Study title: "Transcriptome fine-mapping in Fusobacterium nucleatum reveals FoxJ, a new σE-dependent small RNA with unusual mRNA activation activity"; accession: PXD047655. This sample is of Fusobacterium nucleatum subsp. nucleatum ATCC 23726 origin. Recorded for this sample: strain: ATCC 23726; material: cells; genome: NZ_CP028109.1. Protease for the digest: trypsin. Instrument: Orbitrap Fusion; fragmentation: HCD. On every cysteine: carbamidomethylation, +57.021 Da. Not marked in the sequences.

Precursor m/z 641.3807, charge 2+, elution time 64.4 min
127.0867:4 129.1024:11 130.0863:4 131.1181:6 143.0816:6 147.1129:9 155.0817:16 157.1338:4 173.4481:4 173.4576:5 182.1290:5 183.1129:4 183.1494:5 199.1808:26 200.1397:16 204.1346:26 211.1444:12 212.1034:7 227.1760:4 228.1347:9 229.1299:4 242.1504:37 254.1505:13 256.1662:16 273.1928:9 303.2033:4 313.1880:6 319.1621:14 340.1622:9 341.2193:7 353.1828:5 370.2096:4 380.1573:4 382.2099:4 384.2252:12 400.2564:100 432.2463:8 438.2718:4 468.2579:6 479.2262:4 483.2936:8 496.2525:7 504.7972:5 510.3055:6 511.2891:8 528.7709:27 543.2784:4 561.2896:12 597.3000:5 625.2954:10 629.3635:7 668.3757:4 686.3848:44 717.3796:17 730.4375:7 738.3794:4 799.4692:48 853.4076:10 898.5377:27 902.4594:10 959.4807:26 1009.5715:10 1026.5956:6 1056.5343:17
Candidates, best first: {"AAIQVIGTQPGVK": "confident"}
Modifications: none | Theoretical neutral mass: 1280.7452 Da | Explained intensity: 56% | Cleavages seen: 9 of 12 | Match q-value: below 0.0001 | Observed mass: 1280.747 Da
Assignments:
127.0867	int. PG-CO
129.1024	y1-H2O
130.0863	y1-NH3
143.0816	b2
147.1129	y1
155.0817	int. PG
200.1397	int. QV-CO
228.1347	int. QV
242.1504	int. IQ
254.1505	int. PGV
256.1662	b3
303.2033	y3
313.1880	int. AIQ
341.2193	int. IQV
382.2099	int. QPGV
384.2252	b4
400.2564	y4
483.2936	b5
504.7972	y10-H2O^2
511.2891	y5-NH3
629.3635	y6
668.3757	y7-H2O
686.3848	y7
799.4692	y8
898.5377	y9
1009.5715	y10-NH3
1026.5956	y10